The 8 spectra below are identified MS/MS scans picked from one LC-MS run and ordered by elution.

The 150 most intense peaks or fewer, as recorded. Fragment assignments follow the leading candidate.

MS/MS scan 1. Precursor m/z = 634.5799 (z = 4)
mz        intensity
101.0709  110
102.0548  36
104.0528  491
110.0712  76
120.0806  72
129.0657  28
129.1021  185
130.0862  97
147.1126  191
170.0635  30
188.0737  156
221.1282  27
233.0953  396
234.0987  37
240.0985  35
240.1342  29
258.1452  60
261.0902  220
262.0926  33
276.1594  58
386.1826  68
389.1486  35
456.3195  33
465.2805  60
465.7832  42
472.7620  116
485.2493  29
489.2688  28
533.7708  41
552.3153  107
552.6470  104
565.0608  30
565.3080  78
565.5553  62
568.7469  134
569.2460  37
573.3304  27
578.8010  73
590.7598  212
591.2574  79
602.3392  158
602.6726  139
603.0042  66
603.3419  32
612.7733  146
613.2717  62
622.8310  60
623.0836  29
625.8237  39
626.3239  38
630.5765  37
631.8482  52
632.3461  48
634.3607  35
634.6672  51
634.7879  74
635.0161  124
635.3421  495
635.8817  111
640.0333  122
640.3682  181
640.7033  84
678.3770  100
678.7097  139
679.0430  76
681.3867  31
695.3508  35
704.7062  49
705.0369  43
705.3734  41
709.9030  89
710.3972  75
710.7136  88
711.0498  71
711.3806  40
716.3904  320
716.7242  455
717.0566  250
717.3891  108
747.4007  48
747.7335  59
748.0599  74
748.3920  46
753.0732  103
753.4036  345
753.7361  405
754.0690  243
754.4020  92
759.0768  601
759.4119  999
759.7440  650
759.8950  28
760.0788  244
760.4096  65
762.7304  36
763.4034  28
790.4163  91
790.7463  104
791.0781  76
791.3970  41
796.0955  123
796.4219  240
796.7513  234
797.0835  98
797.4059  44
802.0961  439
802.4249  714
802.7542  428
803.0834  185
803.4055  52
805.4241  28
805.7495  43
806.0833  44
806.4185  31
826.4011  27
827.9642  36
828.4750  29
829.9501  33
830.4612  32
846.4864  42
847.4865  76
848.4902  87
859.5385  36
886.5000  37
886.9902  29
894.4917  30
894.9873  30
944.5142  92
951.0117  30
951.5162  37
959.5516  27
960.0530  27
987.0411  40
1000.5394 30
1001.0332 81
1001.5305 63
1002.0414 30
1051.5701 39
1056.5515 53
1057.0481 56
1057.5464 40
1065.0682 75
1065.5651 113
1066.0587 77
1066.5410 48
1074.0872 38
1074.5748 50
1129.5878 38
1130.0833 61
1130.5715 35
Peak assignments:
mz,ion
147.1126,y1
276.1594,y2
489.2688,y4
465.2805,y8^2
631.8482,y11^2
681.3867,y12^2
573.3304,y15^3
602.3392,y16^3
959.5516,y17^2
640.0333,y17^3
678.3770,y18^3
1074.0872,y19^2
716.3904,y19^3
759.0768,y20^3
802.0961,y21^3
261.0902,b2
389.1486,b3
129.1021,y1-18
130.0862,y1-17
258.1452,y2-18
894.4917,y16-17^2
1065.0682,y19-18^2
1065.5651,y19-17^2
1129.5878,y20-17^2
233.0953,a2
101.0709,immonium Q
102.0548,immonium E
104.0528,immonium M
120.0806,immonium F
234.0987,a2 13C
262.0926,b2 13C
465.7832,y8^2 13C
602.6726,y16^3 13C
603.0042,y16^3 13C2
603.3419,y16^3 13C3
632.3461,y11^2 13C
640.3682,y17^3 13C
640.7033,y17^3 13C2
678.7097,y18^3 13C
679.0430,y18^3 13C2
716.7242,y19^3 13C
717.0566,y19^3 13C2
717.3891,y19^3 13C3
759.4119,y20^3 13C
759.7440,y20^3 13C2
760.0788,y20^3 13C3
802.4249,y21^3 13C
802.7542,y21^3 13C2
803.0834,y21^3 13C3
894.9873,y16-17^2 13C
960.0530,y17^2 13C
1066.0587,y19-17^2 13C
1130.0833,y20-17^2 13C
Hits:
#1 MEQNDISSRIVFADRGKVNVEK - secure, 99%
Chemical formula: C107H179N33O36S
From protein: Phosphoribosyl-AMP cyclohydrolase (hisI, B2UPH1)
Residues: 1-22
Residues whose order the peaks leave open: S8-I10, F12-D14, R15-V18, N19-V20
Likely interfering peptide: TFHVGGTATTAFKQPIVK/3 at m/z 635.02, with b3 386.1826, y4 456.3195, b4 485.2493, y7 859.5385

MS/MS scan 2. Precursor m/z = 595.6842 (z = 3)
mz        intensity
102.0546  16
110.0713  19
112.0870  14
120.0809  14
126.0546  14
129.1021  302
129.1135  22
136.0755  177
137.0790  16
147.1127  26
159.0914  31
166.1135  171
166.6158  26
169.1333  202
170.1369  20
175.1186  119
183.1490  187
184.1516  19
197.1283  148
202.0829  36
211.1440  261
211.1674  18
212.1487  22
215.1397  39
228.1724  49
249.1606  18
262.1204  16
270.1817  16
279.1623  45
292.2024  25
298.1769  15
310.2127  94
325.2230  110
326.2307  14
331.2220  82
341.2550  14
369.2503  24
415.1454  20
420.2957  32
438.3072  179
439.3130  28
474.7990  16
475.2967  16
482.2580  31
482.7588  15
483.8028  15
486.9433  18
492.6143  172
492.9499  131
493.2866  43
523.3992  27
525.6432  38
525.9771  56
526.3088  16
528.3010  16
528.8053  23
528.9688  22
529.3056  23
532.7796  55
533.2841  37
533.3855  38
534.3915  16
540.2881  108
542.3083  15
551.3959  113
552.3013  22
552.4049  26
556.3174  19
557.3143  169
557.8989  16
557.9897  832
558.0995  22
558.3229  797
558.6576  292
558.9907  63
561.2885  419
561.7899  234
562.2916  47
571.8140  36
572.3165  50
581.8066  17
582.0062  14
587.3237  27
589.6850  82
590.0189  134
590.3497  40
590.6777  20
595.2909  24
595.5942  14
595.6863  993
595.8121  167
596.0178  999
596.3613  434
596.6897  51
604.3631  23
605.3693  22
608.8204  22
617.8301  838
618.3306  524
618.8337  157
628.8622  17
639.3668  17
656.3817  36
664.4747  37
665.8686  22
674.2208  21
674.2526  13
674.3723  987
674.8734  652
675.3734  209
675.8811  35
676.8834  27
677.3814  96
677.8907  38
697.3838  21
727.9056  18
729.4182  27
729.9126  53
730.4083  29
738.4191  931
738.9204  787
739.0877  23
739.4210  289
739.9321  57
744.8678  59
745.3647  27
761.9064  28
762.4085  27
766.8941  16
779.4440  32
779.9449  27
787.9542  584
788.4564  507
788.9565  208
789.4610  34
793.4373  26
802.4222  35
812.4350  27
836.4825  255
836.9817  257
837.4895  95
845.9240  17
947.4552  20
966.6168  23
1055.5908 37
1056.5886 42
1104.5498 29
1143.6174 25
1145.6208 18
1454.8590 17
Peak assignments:
mz,ion
175.1186,y1
331.2220,y2
166.1135,y2^2
557.3143,y4
279.1623,y4^2
656.3817,y5
482.2580,y8^2
532.7796,y9^2
561.2885,y10^2
617.8301,y11^2
674.3723,y12^2
738.4191,y13^2
492.6143,y13^3
787.9542,y14^2
836.4825,y15^2
557.9897,y15^3
211.1440,b2
310.2127,b3
438.3072,b4
551.3959,b5
664.4747,b6
483.8028,b10^2
540.2881,y4-17
802.4222,y6-17
1104.5498,y10-17
608.8204,y11-18^2
729.4182,y13-18^2
729.9126,y13-17^2
779.4440,y14-17^2
292.2024,b3-18
420.2957,b4-18
533.3855,b5-18
474.7990,b10-18^2
183.1490,a2
523.3992,a5
589.6850,p-18^3
595.6863,p^3
169.1333,PV-28 internal
197.1283,PV internal
228.1724,VK internal
325.2230,PVK internal
341.2550,VKI internal
102.0546,immonium E
112.0870,immonium R-17
129.1135,immonium R
136.0755,immonium Y
137.0790,immonium Y 13C
166.6158,y2^2 13C
170.1369,PV-28 internal 13C
184.1516,a2 13C
212.1487,b2 13C
439.3130,b4 13C
475.2967,b10-18^2 13C
482.7588,y8^2 13C
492.9499,y13^3 13C
493.2866,y13^3 13C2
533.2841,y9^2 13C
534.3915,b5-18 13C
558.3229,y15^3 13C
558.6576,y15^3 13C2
558.9907,y15^3 13C3
561.7899,y10^2 13C
562.2916,y10^2 13C2
590.0189,p-18^3 13C
590.3497,p-18^3 13C2
596.0178,p^3 13C
618.3306,y11^2 13C
618.8337,y11^2 13C2
674.8734,y12^2 13C
675.3734,y12^2 13C2
675.8811,y12^2 13C3
730.4083,y13-17^2 13C
738.9204,y13^2 13C
739.4210,y13^2 13C2
779.9449,y14-17^2 13C
788.4564,y14^2 13C
788.9565,y14^2 13C2
789.4610,y14^2 13C3
836.9817,y15^2 13C
837.4895,y15^2 13C2
Hits:
#1 LPVKIIGTGSYVPERR - secure, 99%
Chemical formula: C81H137N23O22
From protein: Beta-ketoacyl-[acyl-carrier-protein] synthase III (fabH, B2UPJ0)
Residues: 12-27
Residues whose order the peaks leave open: G9-S10, P13-E14

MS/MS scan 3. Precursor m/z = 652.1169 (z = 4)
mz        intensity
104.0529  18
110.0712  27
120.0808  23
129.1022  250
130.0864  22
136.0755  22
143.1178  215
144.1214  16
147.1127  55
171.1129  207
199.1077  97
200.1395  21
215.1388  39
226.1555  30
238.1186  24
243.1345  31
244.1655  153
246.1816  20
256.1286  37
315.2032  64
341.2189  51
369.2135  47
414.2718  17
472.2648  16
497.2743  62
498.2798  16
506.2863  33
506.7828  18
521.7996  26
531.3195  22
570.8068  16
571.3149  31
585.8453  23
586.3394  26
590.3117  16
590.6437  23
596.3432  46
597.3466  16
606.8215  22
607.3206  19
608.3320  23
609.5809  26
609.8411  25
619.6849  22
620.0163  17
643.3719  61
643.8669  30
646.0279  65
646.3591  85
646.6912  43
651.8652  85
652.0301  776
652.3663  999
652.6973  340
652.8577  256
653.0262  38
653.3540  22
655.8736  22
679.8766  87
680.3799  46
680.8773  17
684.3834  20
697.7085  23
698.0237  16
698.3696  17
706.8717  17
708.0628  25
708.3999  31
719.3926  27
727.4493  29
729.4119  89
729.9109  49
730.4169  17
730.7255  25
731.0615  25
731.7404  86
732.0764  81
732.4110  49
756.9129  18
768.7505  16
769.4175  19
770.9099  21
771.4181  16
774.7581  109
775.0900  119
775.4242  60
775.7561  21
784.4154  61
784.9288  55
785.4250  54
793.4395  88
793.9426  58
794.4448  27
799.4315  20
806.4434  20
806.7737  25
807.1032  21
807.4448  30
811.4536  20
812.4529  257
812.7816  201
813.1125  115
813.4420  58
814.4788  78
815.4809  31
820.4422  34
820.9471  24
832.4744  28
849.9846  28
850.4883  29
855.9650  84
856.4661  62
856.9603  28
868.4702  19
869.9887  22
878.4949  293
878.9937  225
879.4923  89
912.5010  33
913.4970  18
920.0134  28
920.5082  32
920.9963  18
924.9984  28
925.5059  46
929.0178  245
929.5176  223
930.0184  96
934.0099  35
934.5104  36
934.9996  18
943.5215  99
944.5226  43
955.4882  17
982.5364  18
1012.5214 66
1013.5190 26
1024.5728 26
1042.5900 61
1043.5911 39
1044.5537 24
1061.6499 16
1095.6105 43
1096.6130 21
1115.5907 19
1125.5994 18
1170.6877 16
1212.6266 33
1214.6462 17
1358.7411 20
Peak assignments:
mz,ion
147.1127,y1
246.1816,y2
868.4702,y8
955.4882,y9
1012.5214,y10
1125.5994,y11
1212.6266,y12
606.8215,y12^2
812.4529,y16^2
869.9887,y17^2
684.3834,y20^3
708.0628,y21^3
731.7404,y22^3
774.7581,y23^3
171.1129,b2
982.5364,b10
1095.6105,b11
820.4422,b25^3
129.1022,y1-18
130.0864,y1-17
143.1178,a2
110.0712,immonium H
144.1214,a2 13C
607.3206,y12^2 13C
708.3999,y21^3 13C
732.0764,y22^3 13C
732.4110,y22^3 13C2
775.0900,y23^3 13C
775.4242,y23^3 13C2
775.7561,y23^3 13C3
1013.5190,y10 13C
1096.6130,b11 13C
Hits:
#1 AVLEAAGVRDIVAKSLGSSNHANVVK - secure, 99%
Chemical formula: C112H193N35O36
From protein: Small ribosomal subunit protein uS5 (rpsE, B2UQM7)
Residues: 109-134
Residues whose order the peaks leave open: A1-V2, G7-R9, V12-K14, S19-V24

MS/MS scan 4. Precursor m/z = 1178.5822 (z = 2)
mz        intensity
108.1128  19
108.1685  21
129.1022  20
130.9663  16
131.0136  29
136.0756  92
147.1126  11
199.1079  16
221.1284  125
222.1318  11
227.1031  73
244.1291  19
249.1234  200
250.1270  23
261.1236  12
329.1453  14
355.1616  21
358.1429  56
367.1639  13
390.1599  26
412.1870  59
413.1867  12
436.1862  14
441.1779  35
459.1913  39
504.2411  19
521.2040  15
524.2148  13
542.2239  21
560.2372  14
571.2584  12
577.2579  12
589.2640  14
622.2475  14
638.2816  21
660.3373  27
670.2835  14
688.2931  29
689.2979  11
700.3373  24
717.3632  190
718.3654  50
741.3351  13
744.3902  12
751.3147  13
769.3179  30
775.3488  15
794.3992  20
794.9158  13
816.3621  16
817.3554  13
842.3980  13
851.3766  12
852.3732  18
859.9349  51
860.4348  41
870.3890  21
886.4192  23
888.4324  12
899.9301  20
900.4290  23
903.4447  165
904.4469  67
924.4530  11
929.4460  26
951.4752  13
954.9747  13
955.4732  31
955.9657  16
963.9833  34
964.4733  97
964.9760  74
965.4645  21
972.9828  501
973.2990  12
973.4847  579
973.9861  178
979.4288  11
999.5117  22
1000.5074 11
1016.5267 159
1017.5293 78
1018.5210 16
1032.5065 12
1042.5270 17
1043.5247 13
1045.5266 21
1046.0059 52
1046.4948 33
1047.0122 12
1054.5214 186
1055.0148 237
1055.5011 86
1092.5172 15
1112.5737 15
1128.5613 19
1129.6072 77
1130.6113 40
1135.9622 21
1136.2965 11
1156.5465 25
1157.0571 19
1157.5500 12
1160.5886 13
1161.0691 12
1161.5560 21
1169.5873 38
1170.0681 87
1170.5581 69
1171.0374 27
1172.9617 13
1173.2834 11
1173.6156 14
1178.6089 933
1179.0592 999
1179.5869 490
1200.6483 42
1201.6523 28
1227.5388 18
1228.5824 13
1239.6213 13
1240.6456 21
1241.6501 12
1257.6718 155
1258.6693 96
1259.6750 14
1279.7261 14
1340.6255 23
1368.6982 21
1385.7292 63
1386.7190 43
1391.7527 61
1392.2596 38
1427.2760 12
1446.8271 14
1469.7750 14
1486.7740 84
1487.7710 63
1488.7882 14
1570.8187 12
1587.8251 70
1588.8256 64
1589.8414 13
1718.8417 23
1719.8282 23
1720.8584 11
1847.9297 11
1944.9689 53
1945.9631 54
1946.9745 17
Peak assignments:
mz,ion
147.1126,y1
504.2411,y4
660.3373,y5
717.3632,y6
903.4447,y7
1016.5267,y8
1129.6072,y9
1200.6483,y10
1257.6718,y11
1385.7292,y12
1486.7740,y13
1587.8251,y14
859.9349,y15^2
924.4530,y16^2
1944.9689,y17
972.9828,y17^2
1054.5214,y18^2
249.1234,b2
412.1870,b3
638.2816,b5
769.3179,b6
1227.5388,b11
1340.6255,b12
129.1022,y1-18
700.3373,y6-17
886.4192,y7-17
1240.6456,y11-17
1368.6982,y12-17
963.9833,y17-18^2
964.4733,y17-17^2
1046.0059,y18-17^2
751.3147,b6-18
221.1284,a2
1170.0681,p-17^2
199.1079,PE-28 internal
227.1031,PE internal
261.1236,YP internal
358.1429,PEM internal
459.1913,PEMT internal
521.2040,YPEM internal
560.2372,PEMTT internal
688.2931,PEMTTQ internal
136.0756,immonium Y
222.1318,a2 13C
250.1270,b2 13C
413.1867,b3 13C
689.2979,PEMTTQ internal 13C
718.3654,y6 13C
860.4348,y15^2 13C
904.4469,y7 13C
964.9760,y17-17^2 13C
973.4847,y17^2 13C
973.9861,y17^2 13C2
1017.5293,y8 13C
1055.0148,y18^2 13C
1130.6113,y9 13C
1201.6523,y10 13C
1241.6501,y11-17 13C
1258.6693,y11 13C
1259.6750,y11 13C2
1487.7710,y13 13C
1588.8256,y14 13C
1589.8414,y14 13C2
1945.9631,y17 13C
1946.9745,y17 13C2
Hits:
#1 TFYPEMTTQGAILWGRNNEK - probable, 90%
Chemical formula: C105H158N28O32S
From protein: PEGA domain-containing protein (Amuc_1752, B2UML4)
Residues: 77-96
Residues whose order the peaks leave open: T1-F2, N17-E19

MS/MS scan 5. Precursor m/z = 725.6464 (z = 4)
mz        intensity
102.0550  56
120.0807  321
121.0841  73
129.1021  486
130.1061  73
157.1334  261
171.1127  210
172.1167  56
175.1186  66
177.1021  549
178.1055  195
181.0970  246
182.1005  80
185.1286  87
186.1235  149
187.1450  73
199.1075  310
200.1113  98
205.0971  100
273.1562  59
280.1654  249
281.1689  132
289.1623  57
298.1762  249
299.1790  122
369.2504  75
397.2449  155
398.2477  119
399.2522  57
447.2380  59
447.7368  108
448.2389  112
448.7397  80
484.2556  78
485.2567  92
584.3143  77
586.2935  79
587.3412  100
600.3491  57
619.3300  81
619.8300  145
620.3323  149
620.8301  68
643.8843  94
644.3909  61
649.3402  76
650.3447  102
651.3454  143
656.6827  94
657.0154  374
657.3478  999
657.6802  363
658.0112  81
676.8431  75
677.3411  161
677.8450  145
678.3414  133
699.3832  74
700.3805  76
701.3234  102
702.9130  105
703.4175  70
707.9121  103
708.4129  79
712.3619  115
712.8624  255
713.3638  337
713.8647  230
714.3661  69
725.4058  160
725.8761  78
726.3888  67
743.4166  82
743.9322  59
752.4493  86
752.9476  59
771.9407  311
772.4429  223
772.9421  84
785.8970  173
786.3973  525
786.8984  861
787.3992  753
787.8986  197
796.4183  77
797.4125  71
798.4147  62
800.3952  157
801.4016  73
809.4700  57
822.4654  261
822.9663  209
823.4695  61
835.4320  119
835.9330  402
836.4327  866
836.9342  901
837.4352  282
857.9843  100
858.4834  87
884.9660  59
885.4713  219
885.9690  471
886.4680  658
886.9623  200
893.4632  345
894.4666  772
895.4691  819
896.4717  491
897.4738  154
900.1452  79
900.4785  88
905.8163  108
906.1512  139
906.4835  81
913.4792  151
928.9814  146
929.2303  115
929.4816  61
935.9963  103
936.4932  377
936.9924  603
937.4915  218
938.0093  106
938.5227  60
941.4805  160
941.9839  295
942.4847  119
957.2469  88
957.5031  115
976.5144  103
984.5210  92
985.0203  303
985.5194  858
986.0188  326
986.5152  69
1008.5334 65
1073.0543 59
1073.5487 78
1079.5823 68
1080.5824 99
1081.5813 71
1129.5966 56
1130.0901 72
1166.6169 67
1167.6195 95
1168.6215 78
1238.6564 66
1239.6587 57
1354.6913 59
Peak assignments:
mz,ion
175.1186,y1
587.3412,y10^2
643.8843,y11^2
707.9121,y12^2
771.9407,y14^2
822.4654,y15^2
857.9843,y16^2
1008.5334,y19^2
1129.5966,y21^2
905.8163,y25^3
185.1286,b2
913.4792,b18^2
1073.0543,b20^2
157.1334,a2
102.0550,immonium E
644.3909,y11^2 13C
708.4129,y12^2 13C
772.4429,y14^2 13C
772.9421,y14^2 13C2
822.9663,y15^2 13C
823.4695,y15^2 13C2
858.4834,y16^2 13C
906.1512,y25^3 13C
906.4835,y25^3 13C2
1073.5487,b20^2 13C
1130.0901,y21^2 13C
Hits:
#1 AIDTLKLEGDEATGAQIVYRAVEAPLR - probable, 90%
Chemical formula: C127H211N35O42
From protein: Chaperonin GroEL (groEL, B2UKV8)
Residues: 424-450
Residues whose order the peaks leave open: A1-I2, D3-K6, L7-E8, G9-E11, G14-A15, Y19-R20, A21-L26

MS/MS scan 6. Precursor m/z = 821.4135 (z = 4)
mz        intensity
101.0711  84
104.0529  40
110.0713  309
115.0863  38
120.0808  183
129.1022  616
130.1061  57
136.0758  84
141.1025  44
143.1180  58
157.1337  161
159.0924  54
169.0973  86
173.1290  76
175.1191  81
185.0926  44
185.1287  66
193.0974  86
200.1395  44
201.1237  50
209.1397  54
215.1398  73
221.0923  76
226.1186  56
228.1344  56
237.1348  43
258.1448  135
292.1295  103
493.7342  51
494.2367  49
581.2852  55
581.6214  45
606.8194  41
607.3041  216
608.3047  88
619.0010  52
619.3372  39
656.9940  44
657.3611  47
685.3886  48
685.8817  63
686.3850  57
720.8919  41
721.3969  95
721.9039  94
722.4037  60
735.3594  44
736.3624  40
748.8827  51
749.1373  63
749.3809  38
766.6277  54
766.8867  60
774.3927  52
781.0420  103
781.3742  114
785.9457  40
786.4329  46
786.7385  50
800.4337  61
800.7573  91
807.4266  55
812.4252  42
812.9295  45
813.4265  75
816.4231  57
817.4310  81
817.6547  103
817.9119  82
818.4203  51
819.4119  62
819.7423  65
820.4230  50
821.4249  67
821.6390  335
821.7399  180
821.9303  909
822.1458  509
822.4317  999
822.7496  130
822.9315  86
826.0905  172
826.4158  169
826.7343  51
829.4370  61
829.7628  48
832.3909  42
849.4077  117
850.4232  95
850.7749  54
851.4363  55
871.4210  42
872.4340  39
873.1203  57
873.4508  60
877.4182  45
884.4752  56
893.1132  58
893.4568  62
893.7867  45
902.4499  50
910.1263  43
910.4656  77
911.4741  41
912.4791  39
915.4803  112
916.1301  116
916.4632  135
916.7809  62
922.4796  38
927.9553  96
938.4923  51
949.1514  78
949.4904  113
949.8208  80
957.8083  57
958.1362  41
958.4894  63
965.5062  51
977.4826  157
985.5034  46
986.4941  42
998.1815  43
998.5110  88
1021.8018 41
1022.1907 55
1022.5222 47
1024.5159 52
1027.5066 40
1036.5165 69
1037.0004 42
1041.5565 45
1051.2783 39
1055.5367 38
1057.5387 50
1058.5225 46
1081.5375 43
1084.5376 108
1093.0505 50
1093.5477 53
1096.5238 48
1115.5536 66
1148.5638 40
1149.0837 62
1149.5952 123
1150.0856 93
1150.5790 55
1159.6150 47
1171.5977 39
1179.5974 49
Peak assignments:
mz,ion
175.1191,y1
607.3041,y5
735.3594,y6
849.4077,y7
493.7342,y8^2
606.8194,y10^2
221.0923,b2
292.1295,b3
1149.0837,b20^2
1036.5165,b9-18
193.0974,a2
101.0711,immonium Q
104.0529,immonium M
110.0713,immonium H
120.0808,immonium F
136.0758,immonium Y
494.2367,y8^2 13C
608.3047,y5 13C
736.3624,y6 13C
1149.5952,b20^2 13C
Hits:
#1 GYAFVEMKKMEDAIRSVDILHNQPFMGR - probable, 90%
Chemical formula: C145H228N40O41S3
From protein: RNP-1 like RNA-binding protein (Amuc_0967, B2UQR4)
Residues: 141-168
Residues whose order the peaks leave open: G1-Y2, F4-D18, P24-G27

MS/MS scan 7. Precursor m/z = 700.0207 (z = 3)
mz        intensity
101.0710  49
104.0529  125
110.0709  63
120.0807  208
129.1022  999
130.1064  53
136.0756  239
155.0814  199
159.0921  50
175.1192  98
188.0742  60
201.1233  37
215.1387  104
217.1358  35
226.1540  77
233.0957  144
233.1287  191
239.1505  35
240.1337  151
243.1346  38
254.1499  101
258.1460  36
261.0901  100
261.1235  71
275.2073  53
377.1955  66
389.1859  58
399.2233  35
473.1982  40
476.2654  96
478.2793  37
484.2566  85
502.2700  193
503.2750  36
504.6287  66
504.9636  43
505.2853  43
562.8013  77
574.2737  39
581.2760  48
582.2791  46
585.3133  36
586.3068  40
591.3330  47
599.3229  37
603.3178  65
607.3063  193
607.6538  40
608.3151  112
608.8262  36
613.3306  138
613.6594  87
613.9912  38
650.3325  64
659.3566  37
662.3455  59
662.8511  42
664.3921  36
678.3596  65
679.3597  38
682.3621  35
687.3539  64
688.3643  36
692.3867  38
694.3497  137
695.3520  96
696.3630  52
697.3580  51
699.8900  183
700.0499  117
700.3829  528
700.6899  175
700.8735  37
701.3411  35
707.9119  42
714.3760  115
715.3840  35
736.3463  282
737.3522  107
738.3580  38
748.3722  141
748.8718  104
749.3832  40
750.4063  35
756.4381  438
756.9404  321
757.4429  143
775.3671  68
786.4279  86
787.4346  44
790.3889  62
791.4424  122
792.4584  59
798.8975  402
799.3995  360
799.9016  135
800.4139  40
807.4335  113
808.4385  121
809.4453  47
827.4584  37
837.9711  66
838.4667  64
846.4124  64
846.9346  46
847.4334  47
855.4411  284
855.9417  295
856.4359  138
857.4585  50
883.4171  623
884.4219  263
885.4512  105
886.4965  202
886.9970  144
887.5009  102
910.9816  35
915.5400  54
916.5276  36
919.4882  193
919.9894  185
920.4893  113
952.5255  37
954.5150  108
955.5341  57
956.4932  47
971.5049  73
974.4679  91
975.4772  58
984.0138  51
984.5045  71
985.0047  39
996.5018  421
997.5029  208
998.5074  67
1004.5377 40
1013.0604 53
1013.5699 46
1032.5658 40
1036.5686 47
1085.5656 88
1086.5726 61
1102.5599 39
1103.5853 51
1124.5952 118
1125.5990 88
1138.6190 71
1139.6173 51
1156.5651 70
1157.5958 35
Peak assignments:
mz,ion
175.1192,y1
377.1955,y3
476.2654,y4
607.3063,y5
736.3463,y6
883.4171,y7
996.5018,y8
1124.5952,y9
562.8013,y9^2
662.3455,y11^2
748.3722,y13^2
798.8975,y14^2
855.4411,y15^2
919.4882,y16^2
613.3306,y16^3
984.0138,y17^2
261.0901,b2
389.1859,b3
502.2700,b4
603.3178,b5
775.3671,b7
974.4679,b9
1102.5599,b10
790.3889,y14-17^2
846.9346,y15-17^2
910.9816,y16-17^2
484.2566,b4-18
585.3133,b5-18
599.3229,b11-18^2
233.0957,a2
694.3497,p-17^3
215.1387,LT internal
240.1337,EK-18 internal
258.1460,EK internal
101.0710,immonium Q
104.0529,immonium M
120.0807,immonium F
503.2750,b4 13C
608.3151,y5 13C
613.6594,y16^3 13C
613.9912,y16^3 13C2
662.8511,y11^2 13C
737.3522,y6 13C
738.3580,y6 13C2
748.8718,y13^2 13C
799.3995,y14^2 13C
799.9016,y14^2 13C2
847.4334,y15-17^2 13C
855.9417,y15^2 13C
856.4359,y15^2 13C2
884.4219,y7 13C
919.9894,y16^2 13C
920.4893,y16^2 13C2
975.4772,b9 13C
997.5029,y8 13C
998.5074,y8 13C2
1125.5990,y9 13C
Hits:
#1 MEKLTGDAQKLFEMVMAR - secure, 99%
Chemical formula: C90H152N24O27S3
From protein: DNA topoisomerase (Amuc_0898, B2UQJ6)
Residues: 398-415
Residues whose order the peaks leave open: G6-D7, A8-Q9, M16-A17

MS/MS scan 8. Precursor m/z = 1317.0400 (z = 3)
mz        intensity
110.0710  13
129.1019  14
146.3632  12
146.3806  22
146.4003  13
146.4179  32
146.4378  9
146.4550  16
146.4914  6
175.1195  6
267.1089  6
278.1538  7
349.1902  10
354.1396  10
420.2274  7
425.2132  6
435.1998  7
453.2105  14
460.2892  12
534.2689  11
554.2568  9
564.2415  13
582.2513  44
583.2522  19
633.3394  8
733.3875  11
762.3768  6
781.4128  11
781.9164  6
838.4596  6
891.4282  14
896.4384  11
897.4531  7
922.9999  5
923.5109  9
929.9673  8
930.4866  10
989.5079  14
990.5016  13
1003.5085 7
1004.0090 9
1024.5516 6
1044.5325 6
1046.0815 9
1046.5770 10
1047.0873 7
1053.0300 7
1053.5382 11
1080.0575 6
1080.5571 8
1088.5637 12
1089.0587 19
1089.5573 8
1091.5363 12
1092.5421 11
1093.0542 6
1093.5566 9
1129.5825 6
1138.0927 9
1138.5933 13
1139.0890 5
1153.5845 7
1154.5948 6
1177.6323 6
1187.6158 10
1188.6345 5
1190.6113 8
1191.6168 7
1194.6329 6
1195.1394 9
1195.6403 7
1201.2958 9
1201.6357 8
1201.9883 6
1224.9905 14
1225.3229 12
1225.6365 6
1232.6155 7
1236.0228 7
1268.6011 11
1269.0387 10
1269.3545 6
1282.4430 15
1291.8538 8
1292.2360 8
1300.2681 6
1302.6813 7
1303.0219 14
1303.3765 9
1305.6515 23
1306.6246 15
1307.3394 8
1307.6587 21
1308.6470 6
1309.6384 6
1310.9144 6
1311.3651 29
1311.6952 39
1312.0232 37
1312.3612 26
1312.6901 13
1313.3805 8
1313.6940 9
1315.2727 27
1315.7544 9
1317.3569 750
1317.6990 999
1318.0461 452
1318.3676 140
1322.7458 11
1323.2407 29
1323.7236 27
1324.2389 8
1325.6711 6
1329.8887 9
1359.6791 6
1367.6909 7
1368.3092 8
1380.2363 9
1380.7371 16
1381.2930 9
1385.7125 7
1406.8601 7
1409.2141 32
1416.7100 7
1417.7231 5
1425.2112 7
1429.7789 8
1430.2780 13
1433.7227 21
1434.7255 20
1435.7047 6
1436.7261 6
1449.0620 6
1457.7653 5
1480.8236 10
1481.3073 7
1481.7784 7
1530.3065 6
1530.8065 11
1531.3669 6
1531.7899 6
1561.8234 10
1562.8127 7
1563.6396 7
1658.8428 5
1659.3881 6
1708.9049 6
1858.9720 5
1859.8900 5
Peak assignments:
mz,ion
278.1538,y2
349.1902,y3
420.2274,y4
534.2689,y5
633.3394,y6
762.3768,y7
891.4282,y8
1091.5363,y10
1190.6113,y11
1305.6515,y12
1433.7227,y13
1561.8234,y14
781.4128,y14^2
922.9999,y17^2
1046.0815,y19^2
989.5079,b10
1187.6158,b12
1385.7125,b14
929.9673,b19^2
1003.5085,b20^2
1053.0300,b21^2
1088.5637,b22^2
1138.0927,b23^2
1194.6329,b24^2
1322.7458,b26^2
1380.2363,b27^2
1429.7789,b28^2
1658.8428,b32^2
129.1019,y1-18
1416.7100,y13-17
1367.6909,b14-18
1044.5325,b21-17^2
1080.0575,b22-17^2
1129.5825,b23-17^2
1311.3651,p-17^3
781.9164,y14^2 13C
1004.0090,b20^2 13C
1046.5770,y19^2 13C
1047.0873,y19^2 13C2
1053.5382,b21^2 13C
1080.5571,b22-17^2 13C
1089.0587,b22^2 13C
1089.5573,b22^2 13C2
1092.5421,y10 13C
1138.5933,b23^2 13C
1139.0890,b23^2 13C2
1191.6168,y11 13C
1195.1394,b24^2 13C
1195.6403,b24^2 13C2
1311.6952,p-17^3 13C
1312.0232,p-17^3 13C2
1312.3612,p-17^3 13C3
1323.2407,b26^2 13C
1380.7371,b27^2 13C
1417.7231,y13-17 13C
1430.2780,b28^2 13C
1434.7255,y13 13C
Hits:
#1 GSLNGASFRVPTPTGSLTDFVAVLKKDVTVEEVNAAMK - probable, 90%
Chemical formula: C174H286N46O56S
From protein: Glyceraldehyde-3-phosphate dehydrogenase (Amuc_1417, B2UKW7)
Residues: 224-261
Residues whose order the peaks leave open: G1-V10, P11-T12, P13-T14, G15-D19, T29-V30, M37-K38

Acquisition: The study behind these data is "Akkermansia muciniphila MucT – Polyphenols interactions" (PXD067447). This one is from Akkermansia muciniphila ATCC BAA-835. The sample: strain: MucT (ATCC BAA-835); material: cells; medium: basal medium; treatment: vehicle control; time: 21 h. Peptides were generated by digestion with trypsin. Instrument and fragmentation method: Orbitrap Exploris 480, HCD.